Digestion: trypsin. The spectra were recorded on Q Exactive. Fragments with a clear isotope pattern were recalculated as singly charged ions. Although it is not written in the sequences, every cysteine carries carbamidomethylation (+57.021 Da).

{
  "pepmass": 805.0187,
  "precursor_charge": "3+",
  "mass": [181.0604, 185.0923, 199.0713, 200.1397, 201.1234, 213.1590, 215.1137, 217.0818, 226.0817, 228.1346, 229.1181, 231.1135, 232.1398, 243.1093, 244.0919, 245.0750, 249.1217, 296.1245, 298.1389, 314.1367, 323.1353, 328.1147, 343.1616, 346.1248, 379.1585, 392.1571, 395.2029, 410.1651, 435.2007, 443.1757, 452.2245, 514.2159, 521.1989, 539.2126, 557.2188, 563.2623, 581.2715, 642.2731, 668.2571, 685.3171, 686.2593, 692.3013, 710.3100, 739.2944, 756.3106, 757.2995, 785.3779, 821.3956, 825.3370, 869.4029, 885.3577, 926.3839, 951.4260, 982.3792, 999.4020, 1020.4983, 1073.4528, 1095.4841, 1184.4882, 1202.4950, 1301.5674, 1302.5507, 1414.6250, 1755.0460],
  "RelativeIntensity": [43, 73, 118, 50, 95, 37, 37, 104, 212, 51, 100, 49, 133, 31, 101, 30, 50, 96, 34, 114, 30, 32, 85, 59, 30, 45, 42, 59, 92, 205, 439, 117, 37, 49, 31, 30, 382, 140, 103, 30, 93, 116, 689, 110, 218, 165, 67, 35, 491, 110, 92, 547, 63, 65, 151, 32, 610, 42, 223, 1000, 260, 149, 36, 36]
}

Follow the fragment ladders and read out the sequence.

The precursor appears at m/z 805.0187 with charge 3+; its neutral mass is 2412.034 Da.

y ladder, read from the C-terminal end, beginning with water plus a proton (19.018):
y2 232.1398: +213.1220 = a gap consistent with G + R, or N + V
y3 395.2029: +163.0631 = Y
y4 452.2245: +57.0216 = G
y5 581.2715: +129.0470 = E
y6 710.3100: +129.0385 = E
y7 825.3370: +115.0270 = D
y8 926.3839: +101.0469 = T
y9 1073.4528: +147.0689 = F
y10 1202.4950: +129.0422 = E
y11 1301.5674: +99.0724 = V
Last y ion to whole peptide (MH+): 1111.47 = a stretch of undetermined residues

b series | from N-terminus | start H+ (1.007):
b2 244.0919: +243.0846 = a gap consistent with D + Q, or E + N, or G + W
b? 557.2188: +313.1269 = a stretch of undetermined residues
b? 686.2593: +129.0405 = E
b? 757.2995: +71.0402 = A
b? 885.3577: +128.0582 = Q
b? 999.4020: +114.0443 = N

b 999.4020 plus y 1301.5674 differs from the neutral mass plus two protons by 113.08 = L/I

These singly charged ions give only part of the sequence: [243.0846 Da][313.1269 Da]EAQNLVEFTDEEGY[213.1220 Da]. L is written for L/I.

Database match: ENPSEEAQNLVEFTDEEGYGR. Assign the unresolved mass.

The gap of 243.0846 is EN, calculated 243.086.
The gap of 313.1269 is PSE, calculated 313.127.
The gap of 213.1220 is GR, calculated 213.123.
The peptide's calculated mass is 2412.035 Da.

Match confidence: confident
Marked peaks: 185.0923 PS internal, 199.0713 SE-18 internal, 200.1397 NL-28 internal, 201.1234 VE-28 internal, 213.1590 LV internal, 215.1137 y2-17, 217.0818 SE internal, 226.0817 b2-18, 228.1346 NL internal, 229.1181 VE internal, 231.1135 FT-18 internal, 232.1398 y2, 243.1093 QN internal, 244.0919 b2, 245.0750 DE internal, 249.1217 FT internal, 296.1245 PSE-18 internal, 314.1367 PSE internal, 323.1353 b3-18, 328.1147 SEE-18 internal, 346.1248 SEE internal, 395.2029 y3, 410.1651 b4-18, 435.2007 y4-17, 443.1757 PSEE internal, 452.2245 y4, 514.2159 PSEEA internal, 539.2126 b5-18, 557.2188 b5, 563.2623 y5-18, 581.2715 y5, 642.2731 PSEEAQ internal, 668.2571 b6-18, 686.2593 b6, 692.3013 y6-18, 710.3100 y6, 739.2944 b7-18, 757.2995 b7, 825.3370 y7, 885.3577 b8, 926.3839 y8, 982.3792 b9-17, 999.4020 b9, 1073.4528 y9, 1184.4882 y10-18, 1202.4950 y10, 1301.5674 y11